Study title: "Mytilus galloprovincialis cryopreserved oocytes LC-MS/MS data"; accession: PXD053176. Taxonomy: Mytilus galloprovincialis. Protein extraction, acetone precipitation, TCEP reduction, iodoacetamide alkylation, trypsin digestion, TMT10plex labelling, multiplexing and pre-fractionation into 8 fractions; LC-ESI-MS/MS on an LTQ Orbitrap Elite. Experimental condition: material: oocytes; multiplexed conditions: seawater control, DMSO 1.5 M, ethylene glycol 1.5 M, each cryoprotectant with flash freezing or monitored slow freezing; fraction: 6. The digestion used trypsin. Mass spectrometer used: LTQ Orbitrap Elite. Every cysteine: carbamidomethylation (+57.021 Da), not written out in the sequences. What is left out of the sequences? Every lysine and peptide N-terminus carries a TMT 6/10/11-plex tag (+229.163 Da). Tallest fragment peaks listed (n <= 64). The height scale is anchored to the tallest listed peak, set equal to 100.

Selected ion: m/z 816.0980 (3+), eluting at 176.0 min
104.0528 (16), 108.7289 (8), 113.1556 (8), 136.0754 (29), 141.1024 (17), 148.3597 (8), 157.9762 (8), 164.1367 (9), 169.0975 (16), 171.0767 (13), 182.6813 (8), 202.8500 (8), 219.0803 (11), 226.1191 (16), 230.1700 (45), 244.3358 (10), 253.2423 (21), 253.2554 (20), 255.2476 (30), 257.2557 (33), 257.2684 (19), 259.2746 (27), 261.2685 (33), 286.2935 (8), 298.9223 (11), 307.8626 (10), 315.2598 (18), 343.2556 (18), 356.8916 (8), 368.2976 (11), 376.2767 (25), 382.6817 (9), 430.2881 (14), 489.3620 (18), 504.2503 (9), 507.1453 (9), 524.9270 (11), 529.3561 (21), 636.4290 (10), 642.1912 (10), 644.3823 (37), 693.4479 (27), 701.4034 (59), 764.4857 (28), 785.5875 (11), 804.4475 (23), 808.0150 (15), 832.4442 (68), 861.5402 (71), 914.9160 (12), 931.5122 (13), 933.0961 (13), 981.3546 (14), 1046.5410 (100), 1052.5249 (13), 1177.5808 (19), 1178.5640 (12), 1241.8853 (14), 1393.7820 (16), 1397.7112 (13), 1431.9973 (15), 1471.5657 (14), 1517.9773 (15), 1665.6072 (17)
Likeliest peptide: ISVN[+0.9840]GMVDMTSGYPAGFLK
Conf.: 0.99
Lower-ranked matches: none
Modified residues: deamidation on N4; Calculated mass: 2445.2690 Da; Matched intensity: 57%; Protein: Vitellogenin domain-containing protein (MGAL_10B060088, A0A8B6F476); Residues whose order the peaks leave open: T10-Y13
Ion assignments: immonium M 104.0528, immonium Y 136.0754, internal-PA-CO 141.1024, internal-PA 169.0975, internal-PAG 226.1191, tag ion 230.1700, a1 315.2598, b1 343.2556, y1 376.2767, b2 430.2881, y2 489.3620, b3 529.3561, y3 636.4290, b4 644.3823, y4 693.4479, b5 701.4034, y5 764.4857, a6 804.4475, b6 832.4442, y6 861.5402, b7 931.5122, b8 1046.5410, y18^2 1052.5249, b9 1177.5808